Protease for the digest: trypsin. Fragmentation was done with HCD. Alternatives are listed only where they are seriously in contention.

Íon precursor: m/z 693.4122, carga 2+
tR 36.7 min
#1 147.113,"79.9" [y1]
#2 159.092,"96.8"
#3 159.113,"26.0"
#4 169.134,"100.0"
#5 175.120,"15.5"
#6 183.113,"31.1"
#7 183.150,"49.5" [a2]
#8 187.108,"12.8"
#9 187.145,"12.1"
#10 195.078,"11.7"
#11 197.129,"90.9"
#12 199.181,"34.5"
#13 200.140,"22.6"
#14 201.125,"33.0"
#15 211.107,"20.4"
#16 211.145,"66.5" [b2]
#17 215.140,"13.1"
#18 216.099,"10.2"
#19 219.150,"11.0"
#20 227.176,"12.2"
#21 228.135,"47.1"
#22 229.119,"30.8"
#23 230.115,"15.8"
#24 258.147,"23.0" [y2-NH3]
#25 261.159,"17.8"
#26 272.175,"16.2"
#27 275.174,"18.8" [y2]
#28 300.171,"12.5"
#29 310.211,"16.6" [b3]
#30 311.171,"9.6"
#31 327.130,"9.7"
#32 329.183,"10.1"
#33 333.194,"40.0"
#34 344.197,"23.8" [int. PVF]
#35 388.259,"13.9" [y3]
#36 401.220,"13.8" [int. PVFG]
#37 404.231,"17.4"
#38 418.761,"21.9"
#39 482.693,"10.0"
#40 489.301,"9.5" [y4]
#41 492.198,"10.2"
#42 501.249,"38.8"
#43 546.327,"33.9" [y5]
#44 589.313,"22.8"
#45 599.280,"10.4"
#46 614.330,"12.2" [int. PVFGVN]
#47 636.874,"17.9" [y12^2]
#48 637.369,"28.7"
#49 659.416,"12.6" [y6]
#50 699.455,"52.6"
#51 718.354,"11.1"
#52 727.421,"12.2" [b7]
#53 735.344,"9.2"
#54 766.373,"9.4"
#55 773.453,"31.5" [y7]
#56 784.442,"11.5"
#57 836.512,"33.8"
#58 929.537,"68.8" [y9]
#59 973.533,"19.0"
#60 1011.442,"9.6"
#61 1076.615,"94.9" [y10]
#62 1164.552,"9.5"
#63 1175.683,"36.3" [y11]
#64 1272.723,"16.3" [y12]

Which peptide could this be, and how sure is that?
#1 IPVFGVNIGTIQK, probability 0.99